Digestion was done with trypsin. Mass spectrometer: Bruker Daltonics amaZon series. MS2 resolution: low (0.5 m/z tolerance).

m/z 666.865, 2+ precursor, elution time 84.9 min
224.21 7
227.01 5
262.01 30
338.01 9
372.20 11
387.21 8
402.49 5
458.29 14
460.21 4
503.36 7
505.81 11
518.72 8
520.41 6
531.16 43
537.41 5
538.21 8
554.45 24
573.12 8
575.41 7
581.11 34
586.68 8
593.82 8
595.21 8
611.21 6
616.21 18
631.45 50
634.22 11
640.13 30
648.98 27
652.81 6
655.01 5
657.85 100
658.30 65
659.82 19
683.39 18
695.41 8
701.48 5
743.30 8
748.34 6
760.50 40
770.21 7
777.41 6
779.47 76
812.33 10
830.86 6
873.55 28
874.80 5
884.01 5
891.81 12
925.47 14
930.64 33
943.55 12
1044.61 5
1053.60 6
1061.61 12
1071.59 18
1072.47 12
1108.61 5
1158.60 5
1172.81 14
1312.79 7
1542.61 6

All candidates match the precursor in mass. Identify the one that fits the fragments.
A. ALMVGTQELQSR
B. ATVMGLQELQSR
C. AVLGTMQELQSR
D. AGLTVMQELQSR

Candidate B.

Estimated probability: 99%
What each peak is: 503.36 = y_4, 760.50 = y_6, 873.55 = y_7, 930.64 = y_8, 1061.61 = y_9, 531.16 = y_9++, 581.11 = y_10++, 631.45 = y_11++, 460.21 = b_5, 701.48 = b_7, 943.55 = b_9, 1071.59 = b_10, 1158.60 = b_11, 1044.61 = y_9-NH3, 683.39 = b_7-H2O, 812.33 = b_8-H2O, 925.47 = b_9-H2O, 1053.60 = b_10-H2O, 657.85 = precursor-H2O++, 1072.47 = b_10 isotope